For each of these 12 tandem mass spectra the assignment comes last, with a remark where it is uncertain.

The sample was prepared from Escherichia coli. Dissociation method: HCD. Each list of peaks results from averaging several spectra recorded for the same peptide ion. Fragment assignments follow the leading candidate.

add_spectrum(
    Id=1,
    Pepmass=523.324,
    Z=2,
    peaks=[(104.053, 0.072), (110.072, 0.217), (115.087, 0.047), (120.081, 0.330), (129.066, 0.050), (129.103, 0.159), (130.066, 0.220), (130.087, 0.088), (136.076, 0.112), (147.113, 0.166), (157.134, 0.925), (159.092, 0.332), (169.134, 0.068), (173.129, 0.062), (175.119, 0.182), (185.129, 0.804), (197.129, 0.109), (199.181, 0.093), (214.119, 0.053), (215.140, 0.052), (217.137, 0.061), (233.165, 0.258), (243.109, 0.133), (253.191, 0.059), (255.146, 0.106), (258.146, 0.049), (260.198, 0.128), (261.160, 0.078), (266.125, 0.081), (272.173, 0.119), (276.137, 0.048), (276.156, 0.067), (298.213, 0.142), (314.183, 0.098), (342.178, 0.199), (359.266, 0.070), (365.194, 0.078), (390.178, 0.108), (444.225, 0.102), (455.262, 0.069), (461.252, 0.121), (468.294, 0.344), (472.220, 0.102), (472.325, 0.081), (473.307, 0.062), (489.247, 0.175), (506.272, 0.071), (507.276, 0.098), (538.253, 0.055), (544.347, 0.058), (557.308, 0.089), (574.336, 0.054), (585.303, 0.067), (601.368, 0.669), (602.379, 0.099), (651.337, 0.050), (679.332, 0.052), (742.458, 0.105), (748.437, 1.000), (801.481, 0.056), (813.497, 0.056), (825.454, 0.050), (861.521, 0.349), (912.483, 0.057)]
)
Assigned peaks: imm(F) = 120.081, internal GA = 129.066, y1-H2O = 129.103, y1-NH3 = 130.087, y1 = 147.113, a2 = 157.134, b2 = 185.129, internal NV = 214.119, internal IF-CO = 233.165, internal GAN = 243.109, y2 = 260.198, internal IF = 261.160, internal FGA = 276.137, b3 = 298.213, internal GANV = 342.178, y3 = 359.266, internal FGAN = 390.178, y4 = 473.307, y5 = 544.347, y6 = 601.368, y6 13C = 602.379, y7 = 748.437, y8 = 861.521
Sequence: ALIFGANVLK
Conf.: 0.99
Alternative assignments: -

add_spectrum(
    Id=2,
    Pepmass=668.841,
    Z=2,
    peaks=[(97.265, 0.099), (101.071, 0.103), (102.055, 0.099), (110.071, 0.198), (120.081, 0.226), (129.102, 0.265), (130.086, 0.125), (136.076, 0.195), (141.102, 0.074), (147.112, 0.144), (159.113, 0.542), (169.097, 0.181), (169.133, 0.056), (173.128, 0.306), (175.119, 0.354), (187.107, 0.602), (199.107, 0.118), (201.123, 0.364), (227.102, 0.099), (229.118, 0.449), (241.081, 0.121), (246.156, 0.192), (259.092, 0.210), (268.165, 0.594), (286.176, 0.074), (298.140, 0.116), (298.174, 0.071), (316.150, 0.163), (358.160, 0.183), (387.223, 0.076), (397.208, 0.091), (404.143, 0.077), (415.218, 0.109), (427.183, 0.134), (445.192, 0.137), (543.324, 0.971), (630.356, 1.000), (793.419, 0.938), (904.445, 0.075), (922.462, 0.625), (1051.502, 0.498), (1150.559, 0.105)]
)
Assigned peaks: imm(E) = 102.055, imm(F) = 120.081, a2 = 159.113, b2-H2O = 169.097, internal SI-CO = 173.128, y1 = 175.119, b2 = 187.107, internal SI = 201.123, internal VE = 229.118, internal EE-H2O = 241.081, y2 = 246.156, internal EE = 259.092, b3-H2O = 268.165, b3 = 286.176, internal SVE-H2O = 298.140, internal PSI = 298.174, internal SVE = 316.150, internal VEE = 358.160, a4 = 387.223, b4 = 415.218, internal SVEE = 445.192, y5 = 543.324, y6 = 630.356, y7 = 793.419, y8-H2O = 904.445, y8 = 922.462, y9 = 1051.502
Sequence: VSVEEF[Oxidation]SPSIAR
Conf.: 0.99
Alternative assignments: -

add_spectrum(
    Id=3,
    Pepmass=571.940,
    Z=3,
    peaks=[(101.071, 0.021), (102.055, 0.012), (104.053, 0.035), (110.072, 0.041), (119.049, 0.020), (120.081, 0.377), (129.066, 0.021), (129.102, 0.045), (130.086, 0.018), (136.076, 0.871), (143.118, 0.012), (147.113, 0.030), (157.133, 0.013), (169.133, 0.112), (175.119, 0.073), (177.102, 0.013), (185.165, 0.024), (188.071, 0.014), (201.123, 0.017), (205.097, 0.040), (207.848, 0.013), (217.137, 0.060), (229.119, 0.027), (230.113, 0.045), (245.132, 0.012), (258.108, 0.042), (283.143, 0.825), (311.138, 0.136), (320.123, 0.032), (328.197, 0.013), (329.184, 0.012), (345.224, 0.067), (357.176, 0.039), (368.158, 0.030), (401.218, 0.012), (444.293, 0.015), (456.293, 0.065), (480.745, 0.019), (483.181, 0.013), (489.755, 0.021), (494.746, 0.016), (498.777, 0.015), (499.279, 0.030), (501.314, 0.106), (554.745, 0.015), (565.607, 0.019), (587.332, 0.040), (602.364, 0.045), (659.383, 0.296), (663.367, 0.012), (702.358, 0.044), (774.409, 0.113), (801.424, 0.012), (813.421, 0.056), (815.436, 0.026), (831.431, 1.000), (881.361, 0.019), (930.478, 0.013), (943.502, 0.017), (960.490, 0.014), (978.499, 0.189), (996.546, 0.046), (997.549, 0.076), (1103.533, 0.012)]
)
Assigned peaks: a1 = 101.071, imm(M) = 104.053, imm(H) = 110.072, y1 = 175.119, y4 = 456.293, y5 = 587.332, y6 = 702.358, y7 = 815.436, b9-H2O = 881.361, y9 = 943.502
Sequence: QSGISHC[Carboxymethyl]GALDMPALR
Conf.: 0.90
Alternative assignments: -

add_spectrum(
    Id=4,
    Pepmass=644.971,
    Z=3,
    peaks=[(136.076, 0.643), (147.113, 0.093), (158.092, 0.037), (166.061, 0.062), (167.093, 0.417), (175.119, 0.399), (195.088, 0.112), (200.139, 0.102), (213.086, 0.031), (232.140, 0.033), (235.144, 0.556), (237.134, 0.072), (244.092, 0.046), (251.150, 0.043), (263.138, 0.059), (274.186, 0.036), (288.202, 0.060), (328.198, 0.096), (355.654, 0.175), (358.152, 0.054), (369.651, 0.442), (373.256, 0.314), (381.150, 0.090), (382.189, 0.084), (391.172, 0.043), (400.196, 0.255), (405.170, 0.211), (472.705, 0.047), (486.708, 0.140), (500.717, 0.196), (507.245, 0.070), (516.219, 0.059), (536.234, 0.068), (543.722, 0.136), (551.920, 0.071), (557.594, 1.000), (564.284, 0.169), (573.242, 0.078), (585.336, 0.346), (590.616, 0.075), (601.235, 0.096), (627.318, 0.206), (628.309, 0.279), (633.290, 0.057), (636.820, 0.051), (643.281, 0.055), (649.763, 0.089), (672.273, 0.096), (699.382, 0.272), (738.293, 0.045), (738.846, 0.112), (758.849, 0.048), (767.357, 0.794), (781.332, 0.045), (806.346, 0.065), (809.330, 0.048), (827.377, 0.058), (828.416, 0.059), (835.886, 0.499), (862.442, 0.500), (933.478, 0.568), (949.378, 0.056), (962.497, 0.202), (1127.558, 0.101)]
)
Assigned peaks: imm(Y) = 136.076, y1-NH3 = 158.092, internal HG-CO = 167.093, y1 = 175.119, internal HG = 195.088, internal PD = 213.086, a2 = 235.144, internal VH = 237.134, internal GGE = 244.092, b2 = 263.138, y2 = 274.186, internal YH[Carbamidomethyl] = 358.152, y3 = 373.256, internal HGGE = 381.150, b3-H2O = 382.189, b3 = 400.196, b8++ = 500.717, b9++ = 536.234, y14+++ = 557.594, y9++ = 564.284, y5 = 585.336, y15+++ = 590.616, b6 = 643.281, y6 = 699.382, y12++ = 738.846, y13-NH3++ = 758.849, y13++ = 767.357, b7 = 806.346, y14-NH3++ = 827.377, y14++ = 835.886, y7 = 862.442, y8 = 933.478, y9 = 1127.558
Sequence: YVHGGEYH[Carbamidomethyl]AYNPDVVR
Conf.: 0.99
Alternative assignments: -

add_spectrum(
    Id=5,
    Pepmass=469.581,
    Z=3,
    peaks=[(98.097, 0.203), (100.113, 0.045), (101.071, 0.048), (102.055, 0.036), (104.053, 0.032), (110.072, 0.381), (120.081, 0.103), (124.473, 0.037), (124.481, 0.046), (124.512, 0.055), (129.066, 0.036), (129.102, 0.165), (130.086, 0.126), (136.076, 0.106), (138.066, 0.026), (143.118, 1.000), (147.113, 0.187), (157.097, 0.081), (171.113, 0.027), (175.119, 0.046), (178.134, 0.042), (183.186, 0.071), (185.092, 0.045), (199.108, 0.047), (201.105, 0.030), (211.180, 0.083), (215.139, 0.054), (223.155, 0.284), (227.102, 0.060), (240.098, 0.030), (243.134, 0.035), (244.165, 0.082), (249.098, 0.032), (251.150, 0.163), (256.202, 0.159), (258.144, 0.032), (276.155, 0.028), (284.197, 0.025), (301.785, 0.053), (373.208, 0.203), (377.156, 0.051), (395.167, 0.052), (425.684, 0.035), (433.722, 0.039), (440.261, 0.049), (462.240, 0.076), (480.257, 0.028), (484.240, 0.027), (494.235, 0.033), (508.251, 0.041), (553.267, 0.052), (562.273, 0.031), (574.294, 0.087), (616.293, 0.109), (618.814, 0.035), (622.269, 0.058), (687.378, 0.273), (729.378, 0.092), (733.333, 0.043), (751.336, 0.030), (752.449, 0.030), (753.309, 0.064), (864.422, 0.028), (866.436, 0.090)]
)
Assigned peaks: imm(Q) = 101.071, imm(E) = 102.055, imm(H) = 110.072, y1-H2O = 129.102, y1-NH3 = 130.086, a1 = 143.118, y1 = 147.113, b1 = 171.113, internal EP-CO = 199.108, internal IE-CO = 215.139, internal HI-CO = 223.155, internal EP = 227.102, internal IE = 243.134, internal HI = 251.150, a2 = 256.202, y2-H2O = 258.144, y2 = 276.155, b2 = 284.197, y3 = 373.208, internal EQH-H2O = 377.156, internal EQH = 395.167, y7++ = 433.722, y4-H2O = 484.240, internal HINE = 494.235, internal IEQH = 508.251, y9-H2O++ = 553.267, y9++ = 562.273, y5 = 616.293, y10++ = 618.814, y6 = 729.378, y7 = 866.436
Sequence: [Carbamidomethyl]-IIEQHINEPEK
Conf.: 0.99
Alternative assignments: -

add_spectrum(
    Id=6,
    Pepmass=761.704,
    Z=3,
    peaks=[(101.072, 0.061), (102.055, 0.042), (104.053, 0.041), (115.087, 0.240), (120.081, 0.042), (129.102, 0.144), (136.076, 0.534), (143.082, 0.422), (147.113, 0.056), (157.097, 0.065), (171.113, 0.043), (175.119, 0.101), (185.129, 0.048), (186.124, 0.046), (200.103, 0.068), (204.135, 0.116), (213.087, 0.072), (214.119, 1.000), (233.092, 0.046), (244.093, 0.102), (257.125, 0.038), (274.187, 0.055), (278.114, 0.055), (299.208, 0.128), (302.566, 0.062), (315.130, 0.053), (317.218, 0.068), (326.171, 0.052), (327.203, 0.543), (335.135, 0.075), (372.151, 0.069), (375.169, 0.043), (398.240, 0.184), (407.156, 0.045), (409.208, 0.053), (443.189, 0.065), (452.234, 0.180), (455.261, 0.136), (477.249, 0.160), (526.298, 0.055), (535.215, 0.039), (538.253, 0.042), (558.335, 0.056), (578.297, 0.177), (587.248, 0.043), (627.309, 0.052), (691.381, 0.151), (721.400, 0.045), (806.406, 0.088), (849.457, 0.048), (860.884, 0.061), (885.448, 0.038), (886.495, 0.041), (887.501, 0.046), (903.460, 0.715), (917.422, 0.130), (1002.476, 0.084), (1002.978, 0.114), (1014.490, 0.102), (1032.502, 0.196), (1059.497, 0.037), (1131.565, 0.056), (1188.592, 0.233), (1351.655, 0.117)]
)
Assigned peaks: imm(Q) = 101.072, imm(E) = 102.055, a1 = 115.087, y1-H2O = 129.102, imm(Y) = 136.076, b1 = 143.082, y1 = 147.113, internal GV = 157.097, internal LG = 171.113, internal AL = 185.129, a2 = 186.124, internal AQ = 200.103, y2 = 204.135, internal PD = 213.087, b2 = 214.119, internal QD = 244.093, internal GAQ = 257.125, a3 = 299.208, internal AQD = 315.130, y3 = 317.218, internal VEP = 326.171, b3 = 327.203, internal GAQD = 372.151, internal LTC[Carbamidomethyl] = 375.169, b4 = 398.240, internal QDY = 407.156, y8++ = 452.234, b5 = 455.261, y4 = 477.249, b6 = 526.298, y5 = 578.297, internal PDLTC[Carbamidomethyl] = 587.248, y6 = 691.381, y7 = 806.406, y8-H2O = 885.448, y8 = 903.460, y9-H2O = 1014.490, y9 = 1032.502, y10 = 1131.565, y11 = 1188.592, y12 = 1351.655
Sequence: [Carbamyl]-VALAGAQDYYGVEPDLTC[Carbamidomethyl]LGK
Conf.: 0.99
Alternative assignments: -

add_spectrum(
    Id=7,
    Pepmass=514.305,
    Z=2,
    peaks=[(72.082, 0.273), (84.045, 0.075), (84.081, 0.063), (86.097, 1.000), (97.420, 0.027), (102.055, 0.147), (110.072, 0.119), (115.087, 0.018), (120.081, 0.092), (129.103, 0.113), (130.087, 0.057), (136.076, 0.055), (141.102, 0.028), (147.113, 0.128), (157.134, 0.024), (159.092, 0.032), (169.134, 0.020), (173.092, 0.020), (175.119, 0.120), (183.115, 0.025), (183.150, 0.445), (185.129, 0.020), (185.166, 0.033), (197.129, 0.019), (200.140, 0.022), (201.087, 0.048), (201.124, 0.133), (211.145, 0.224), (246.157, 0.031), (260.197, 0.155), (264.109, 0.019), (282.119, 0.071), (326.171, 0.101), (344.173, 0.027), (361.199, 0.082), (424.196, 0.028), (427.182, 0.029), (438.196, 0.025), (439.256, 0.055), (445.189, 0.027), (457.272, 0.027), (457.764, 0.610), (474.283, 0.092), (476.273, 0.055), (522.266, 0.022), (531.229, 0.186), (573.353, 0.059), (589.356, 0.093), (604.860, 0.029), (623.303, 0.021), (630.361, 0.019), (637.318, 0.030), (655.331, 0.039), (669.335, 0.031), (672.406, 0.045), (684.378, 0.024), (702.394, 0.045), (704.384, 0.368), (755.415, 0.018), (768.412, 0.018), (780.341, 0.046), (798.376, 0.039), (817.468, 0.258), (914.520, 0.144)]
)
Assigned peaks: imm(K-NH3) = 84.081, imm(L/I) = 86.097, y1-H2O = 129.103, y1-NH3 = 130.087, y1 = 147.113, internal LS-H2O = 183.115, a2 = 183.150, internal LS = 201.124, b2 = 211.145, y2 = 260.197, internal PID = 326.171, b4 = 439.256, internal DLSQ[Deamidated] = 445.189, y8++ = 457.764, y4 = 476.273, y5 = 589.356, internal PIDLSQ[Deamidated] = 655.331, y6 = 704.384, b7 = 768.412, y7 = 817.468, y8 = 914.520
Sequence: LPIDLSQ[Deamidated]LK
Conf.: 0.99
Alternative assignments: -

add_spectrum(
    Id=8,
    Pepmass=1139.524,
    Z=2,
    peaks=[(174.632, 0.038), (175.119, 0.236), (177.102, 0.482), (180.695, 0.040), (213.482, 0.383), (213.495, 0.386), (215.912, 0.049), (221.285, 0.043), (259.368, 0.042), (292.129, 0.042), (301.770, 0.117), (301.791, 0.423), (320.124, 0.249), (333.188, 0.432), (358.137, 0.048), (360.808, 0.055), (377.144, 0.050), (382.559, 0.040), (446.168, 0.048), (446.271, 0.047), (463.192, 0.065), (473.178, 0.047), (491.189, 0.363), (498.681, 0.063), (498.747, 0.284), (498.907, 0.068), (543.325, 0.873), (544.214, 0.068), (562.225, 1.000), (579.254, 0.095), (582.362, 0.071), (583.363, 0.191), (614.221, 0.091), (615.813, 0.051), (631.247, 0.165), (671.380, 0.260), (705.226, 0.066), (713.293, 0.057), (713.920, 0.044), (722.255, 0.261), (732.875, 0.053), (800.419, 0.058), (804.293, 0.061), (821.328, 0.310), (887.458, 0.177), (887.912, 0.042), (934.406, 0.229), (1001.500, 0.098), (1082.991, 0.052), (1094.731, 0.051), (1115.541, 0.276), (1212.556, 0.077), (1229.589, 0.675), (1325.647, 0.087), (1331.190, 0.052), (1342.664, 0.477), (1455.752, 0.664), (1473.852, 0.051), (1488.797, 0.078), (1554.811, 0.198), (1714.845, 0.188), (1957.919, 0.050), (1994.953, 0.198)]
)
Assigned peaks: y1 = 175.119, y3 = 333.188, internal DGNA = 358.137, internal NAC[Carboxymethyl]V = 446.168, y4 = 446.271, y5 = 543.325, y6 = 671.380, y7 = 800.419, y8 = 887.458, y9 = 1001.500, y10 = 1115.541, y11-NH3 = 1212.556, y11 = 1229.589, y12-NH3 = 1325.647, y12 = 1342.664, y13 = 1455.752, y14 = 1554.811, y18 = 1957.919
Sequence: [Carboxymethyl]-FDGNAC[Carboxymethyl]VLLNNNSEQPIGTR
Conf.: 0.99
Alternative assignments: -

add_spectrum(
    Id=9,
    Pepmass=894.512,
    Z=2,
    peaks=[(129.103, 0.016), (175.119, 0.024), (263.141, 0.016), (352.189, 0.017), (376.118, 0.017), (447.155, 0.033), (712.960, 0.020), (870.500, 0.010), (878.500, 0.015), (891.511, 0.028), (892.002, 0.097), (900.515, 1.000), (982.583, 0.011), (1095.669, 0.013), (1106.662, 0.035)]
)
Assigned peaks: y1 = 175.119, y12++ = 712.960, y8-NH3 = 982.583, y9-NH3 = 1095.669
Sequence: M[Oxidation]SEALKILNNIRTLR
Conf.: 0.60
Alternative assignments: -

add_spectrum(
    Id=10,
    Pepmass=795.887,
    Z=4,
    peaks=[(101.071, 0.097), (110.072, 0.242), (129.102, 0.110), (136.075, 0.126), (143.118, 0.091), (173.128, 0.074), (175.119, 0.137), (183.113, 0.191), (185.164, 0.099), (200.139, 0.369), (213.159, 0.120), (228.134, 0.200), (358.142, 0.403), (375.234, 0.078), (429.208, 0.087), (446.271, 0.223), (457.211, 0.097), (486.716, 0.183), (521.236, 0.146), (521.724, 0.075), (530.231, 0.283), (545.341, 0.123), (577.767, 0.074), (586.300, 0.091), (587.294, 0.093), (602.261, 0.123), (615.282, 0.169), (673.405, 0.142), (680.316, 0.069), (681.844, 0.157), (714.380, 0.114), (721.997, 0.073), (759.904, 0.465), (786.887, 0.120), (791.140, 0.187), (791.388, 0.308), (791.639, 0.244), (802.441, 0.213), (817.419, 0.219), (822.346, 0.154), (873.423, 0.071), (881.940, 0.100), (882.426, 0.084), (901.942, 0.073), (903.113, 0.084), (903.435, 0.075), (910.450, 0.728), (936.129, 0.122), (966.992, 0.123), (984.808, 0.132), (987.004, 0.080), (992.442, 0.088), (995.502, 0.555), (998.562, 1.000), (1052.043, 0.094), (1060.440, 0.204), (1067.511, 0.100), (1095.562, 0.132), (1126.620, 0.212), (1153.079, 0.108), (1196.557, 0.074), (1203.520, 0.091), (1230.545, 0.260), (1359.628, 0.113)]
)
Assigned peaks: imm(Q) = 101.071, imm(H) = 110.072, imm(Y) = 136.075, y1 = 175.119, internal QV-CO = 200.139, internal QV = 228.134, b3-H2O = 358.142, y3 = 375.234, y4 = 446.271, b4-H2O = 457.211, y5 = 545.341, y6 = 673.405, y14++ = 759.904, precursor-H2O++++ = 791.388, precursor-H2O++++ 13C = 791.639, y7 = 802.441, y15++ = 817.419, y16-NH3++ = 873.423, y16++ = 881.940, y17-NH3++ = 901.942, y17++ = 910.450, y18++ = 966.992, y27+++ = 984.808, y19++ = 995.502, y9 = 998.562, y20++ = 1052.043, b9-H2O = 1060.440, y21++ = 1095.562, y10 = 1126.620, y22++ = 1153.079, b11-H2O = 1230.545, b25-NH3++ = 1359.628
Sequence: Q[Deamidated]VM[Oxidation]VYTHDSIGLGEDGPTHQPVEQVASLR
Conf.: 0.99
Alternative assignments: -

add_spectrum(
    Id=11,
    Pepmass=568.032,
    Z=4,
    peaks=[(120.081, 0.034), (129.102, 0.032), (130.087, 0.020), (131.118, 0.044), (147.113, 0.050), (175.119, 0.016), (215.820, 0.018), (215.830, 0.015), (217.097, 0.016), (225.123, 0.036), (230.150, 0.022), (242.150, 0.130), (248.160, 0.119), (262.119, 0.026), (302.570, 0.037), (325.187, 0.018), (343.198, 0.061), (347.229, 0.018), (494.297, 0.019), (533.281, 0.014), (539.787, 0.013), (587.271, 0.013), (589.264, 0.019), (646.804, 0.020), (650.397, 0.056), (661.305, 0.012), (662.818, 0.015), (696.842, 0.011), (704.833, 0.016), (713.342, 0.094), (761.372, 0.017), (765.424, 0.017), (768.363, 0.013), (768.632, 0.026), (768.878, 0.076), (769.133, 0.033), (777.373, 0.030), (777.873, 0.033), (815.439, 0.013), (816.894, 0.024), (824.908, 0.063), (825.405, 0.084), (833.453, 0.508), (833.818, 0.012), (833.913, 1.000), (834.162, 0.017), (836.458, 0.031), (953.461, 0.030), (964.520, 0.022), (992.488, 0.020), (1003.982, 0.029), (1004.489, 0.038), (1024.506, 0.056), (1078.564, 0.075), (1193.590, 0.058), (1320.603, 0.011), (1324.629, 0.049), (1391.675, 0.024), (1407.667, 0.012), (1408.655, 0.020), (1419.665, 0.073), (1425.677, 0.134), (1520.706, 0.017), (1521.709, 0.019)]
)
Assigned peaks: imm(F) = 120.081, y1-H2O = 129.102, y1-NH3 = 130.087, y1 = 147.113, y2-H2O = 230.150, internal IQ = 242.150, y2 = 248.160, internal IQT-H2O = 325.187, internal IQT = 343.198, y3 = 347.229, y4 = 494.297, y9++ = 539.787, b10-H2O++ = 587.271, y5 = 650.397, y11++ = 662.818, y12-NH3++ = 704.833, y12++ = 713.342, y6 = 765.424, y13-H2O++ = 768.363, y13++ = 777.373, y13++ 13C = 777.873, y14-H2O++ = 824.908, y14-NH3++ = 825.405, y14++ = 833.913, y7 = 836.458, y8 = 964.520, y9 = 1078.564, y10 = 1193.590, y11 = 1324.629, y12-H2O = 1407.667, y12-NH3 = 1408.655, y12 = 1425.677
Sequence: M[Oxidation]LDARIQTMDNQADRFVTK
Conf.: 0.99
Alternative assignments: -

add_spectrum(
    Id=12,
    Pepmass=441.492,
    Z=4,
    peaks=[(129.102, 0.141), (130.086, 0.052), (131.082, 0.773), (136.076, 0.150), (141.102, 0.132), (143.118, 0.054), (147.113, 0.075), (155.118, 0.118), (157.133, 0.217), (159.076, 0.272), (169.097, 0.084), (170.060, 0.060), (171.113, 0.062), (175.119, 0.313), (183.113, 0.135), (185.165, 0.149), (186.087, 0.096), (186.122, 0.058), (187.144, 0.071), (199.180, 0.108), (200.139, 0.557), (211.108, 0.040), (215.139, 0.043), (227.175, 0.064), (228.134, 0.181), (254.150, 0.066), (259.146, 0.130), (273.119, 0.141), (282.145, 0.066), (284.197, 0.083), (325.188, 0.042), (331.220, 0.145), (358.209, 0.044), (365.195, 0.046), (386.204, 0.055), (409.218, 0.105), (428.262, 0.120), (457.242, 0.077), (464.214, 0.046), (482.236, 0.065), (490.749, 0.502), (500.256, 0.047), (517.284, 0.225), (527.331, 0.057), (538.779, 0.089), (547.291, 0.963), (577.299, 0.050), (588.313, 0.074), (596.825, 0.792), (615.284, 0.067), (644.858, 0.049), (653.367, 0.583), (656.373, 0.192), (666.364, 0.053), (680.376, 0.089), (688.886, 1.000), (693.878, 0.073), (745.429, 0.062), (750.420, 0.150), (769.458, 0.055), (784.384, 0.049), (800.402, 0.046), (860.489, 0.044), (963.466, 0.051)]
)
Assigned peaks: a2 = 131.082, imm(Y) = 136.076, b2 = 159.076, y1 = 175.119, y4++ = 259.146, b3 = 273.119, internal ALV = 284.197, y2 = 331.220, a4 = 358.209, b4 = 386.204, b5 = 457.242, y7-H2O++ = 482.236, y4-NH3 = 500.256, y4 = 517.284, y8-H2O++ = 538.779, y9-H2O++ = 588.313, y5-NH3 = 615.284, y10-H2O++ = 644.858, y11-H2O++ = 680.376, y6-H2O = 800.402, y7-H2O = 963.466
Sequence: SANIALVLYK[Carboxymethyl]DGERR
Conf.: 0.99
Alternative assignments: -